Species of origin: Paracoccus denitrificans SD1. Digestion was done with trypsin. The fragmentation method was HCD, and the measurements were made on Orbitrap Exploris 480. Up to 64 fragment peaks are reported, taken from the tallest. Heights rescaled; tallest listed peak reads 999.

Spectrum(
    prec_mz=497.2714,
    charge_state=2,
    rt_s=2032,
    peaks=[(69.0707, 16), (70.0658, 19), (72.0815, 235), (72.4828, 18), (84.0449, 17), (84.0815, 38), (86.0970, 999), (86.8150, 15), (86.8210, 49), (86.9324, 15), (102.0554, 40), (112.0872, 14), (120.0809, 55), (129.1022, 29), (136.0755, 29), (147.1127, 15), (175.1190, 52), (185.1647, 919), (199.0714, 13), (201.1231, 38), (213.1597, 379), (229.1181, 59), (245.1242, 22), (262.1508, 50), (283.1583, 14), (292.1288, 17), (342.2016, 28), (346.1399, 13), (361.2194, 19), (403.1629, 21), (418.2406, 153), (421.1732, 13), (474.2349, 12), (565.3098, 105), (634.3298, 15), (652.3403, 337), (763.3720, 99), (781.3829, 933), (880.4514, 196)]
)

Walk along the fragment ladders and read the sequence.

Precursor m/z 497.2714 at 2+ works out to 992.528 Da neutral mass.

y ions in order from the C-terminus, measured from water plus a proton (19.018):
y1 175.1190: +156.1012 = R
y2 262.1508: +87.0318 = S
y3 361.2194: +99.0686 = V
y4 418.2406: +57.0212 = G
y5 565.3098: +147.0692 = F
y6 652.3403: +87.0305 = S
y7 781.3829: +129.0426 = E
y8 880.4514: +99.0685 = V
Intact peptide (MH+) less the final y ion: 113.08 = L/I

From the N-terminus, the b series, with one proton (1.007) as its origin:
b2 213.1597: +212.1524 = a mass that would fit L/I + V
b3 342.2016: +129.0419 = E

Match: IVESFGVSR, calculated mass 992.529 Da. These steps cannot tell L from I.

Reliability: 0.99
Peak annotations: 72.0815: imm(V) | 84.0449: imm(E-H2O) | 86.0970: imm(L/I) | 102.0554: imm(E) | 112.0872: imm(R-NH3) | 120.0809: imm(F) | 175.1190: y1 | 185.1647: a2 | 201.1231: VE-CO internal | 213.1597: b2 | 229.1181: VE internal | 245.1242: y2-NH3 | 262.1508: y2 | 283.1583: y5 2+ | 292.1288: SFG internal | 342.2016: b3 | 361.2194: y3 | 418.2406: y4 | 421.1732: ESFG internal | 565.3098: y5 | 634.3298: y6-H2O | 652.3403: y6 | 763.3720: y7-H2O | 781.3829: y7 | 880.4514: y8